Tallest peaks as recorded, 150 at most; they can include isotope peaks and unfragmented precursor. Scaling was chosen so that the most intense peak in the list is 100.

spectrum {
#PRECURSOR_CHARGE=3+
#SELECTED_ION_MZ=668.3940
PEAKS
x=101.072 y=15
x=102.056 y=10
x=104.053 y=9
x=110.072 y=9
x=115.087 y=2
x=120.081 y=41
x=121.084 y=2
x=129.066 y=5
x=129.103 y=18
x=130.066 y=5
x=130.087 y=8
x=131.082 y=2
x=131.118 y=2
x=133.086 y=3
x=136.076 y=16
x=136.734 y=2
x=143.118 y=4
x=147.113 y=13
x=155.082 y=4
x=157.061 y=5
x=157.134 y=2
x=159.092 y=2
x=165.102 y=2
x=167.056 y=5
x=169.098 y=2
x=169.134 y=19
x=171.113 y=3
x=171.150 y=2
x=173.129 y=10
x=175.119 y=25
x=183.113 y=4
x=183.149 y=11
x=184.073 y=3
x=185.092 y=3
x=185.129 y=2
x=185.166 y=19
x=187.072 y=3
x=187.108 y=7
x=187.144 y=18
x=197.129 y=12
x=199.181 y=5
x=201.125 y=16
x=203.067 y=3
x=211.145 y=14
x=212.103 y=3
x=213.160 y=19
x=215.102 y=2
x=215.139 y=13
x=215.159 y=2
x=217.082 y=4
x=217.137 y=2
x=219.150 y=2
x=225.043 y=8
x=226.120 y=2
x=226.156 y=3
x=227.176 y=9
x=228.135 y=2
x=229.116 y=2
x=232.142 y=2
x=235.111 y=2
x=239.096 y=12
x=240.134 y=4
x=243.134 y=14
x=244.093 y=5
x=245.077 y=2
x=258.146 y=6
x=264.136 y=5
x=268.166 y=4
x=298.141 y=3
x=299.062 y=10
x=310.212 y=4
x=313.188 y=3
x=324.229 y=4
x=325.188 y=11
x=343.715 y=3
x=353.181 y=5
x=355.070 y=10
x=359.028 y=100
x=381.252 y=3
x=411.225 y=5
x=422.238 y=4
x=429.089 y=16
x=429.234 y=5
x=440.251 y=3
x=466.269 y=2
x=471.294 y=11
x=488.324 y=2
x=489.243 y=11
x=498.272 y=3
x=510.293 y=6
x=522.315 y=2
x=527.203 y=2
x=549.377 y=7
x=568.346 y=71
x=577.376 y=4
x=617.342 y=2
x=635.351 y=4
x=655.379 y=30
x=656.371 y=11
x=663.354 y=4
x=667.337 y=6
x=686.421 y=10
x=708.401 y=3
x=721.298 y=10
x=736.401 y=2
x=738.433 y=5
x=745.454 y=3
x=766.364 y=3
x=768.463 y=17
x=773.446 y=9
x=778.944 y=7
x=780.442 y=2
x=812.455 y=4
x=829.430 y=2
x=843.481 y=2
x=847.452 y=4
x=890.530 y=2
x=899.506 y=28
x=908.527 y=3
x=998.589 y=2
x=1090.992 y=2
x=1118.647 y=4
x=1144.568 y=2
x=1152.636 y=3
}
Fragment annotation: 147.113 is y1; 471.294 is y4; 568.346 is y5; 655.379 is y6; 768.463 is y7; 899.506 is y8; 1152.636 is y11; 213.160 is b2; 429.234 is b4; 738.433 is b7; 129.103 is y1-H2O; 130.087 is y1-NH3; 258.146 is y2-NH3; 411.225 is b4-H2O; 510.293 is b5-H2O; 890.530 is b9-H2O; 185.166 is a2; 268.166 is int LGP; 310.212 is int VPL; 324.229 is int PLL; 325.188 is int PVQ; 381.252 is int PLLG; 422.238 is int PPVQ; 577.376 is int PLLGPV; 101.072 is Q immonium; 102.056 is E immonium; 104.053 is M immonium
Peptide matches: {"VLESVPLLGPVMLSPPVQK": "99%"}
Mods: none | Chemical formula: C93H159N21O25S | Calculated mass: 2002.1537 Da | Precursor error: +3.2 ppm | From protein: Predicted S. cerevisiae Got1 homologue (Tb10.389.1310, Q389A1) | Protein positions: 109-127 | Protein's organism: Trypanosoma brucei | Order taken from the database: V1-L2, E3-S4, V5-L7, G9-V11, P16-Q18

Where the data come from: Sample organism: Trypanosoma brucei. The sample: material: cells; time: bloodstream form. The sample was digested using trypsin. The measurements were made on Q Exactive. Peaks come from MaxQuant's processed lists, in which most multiply charged fragments are given as 1+.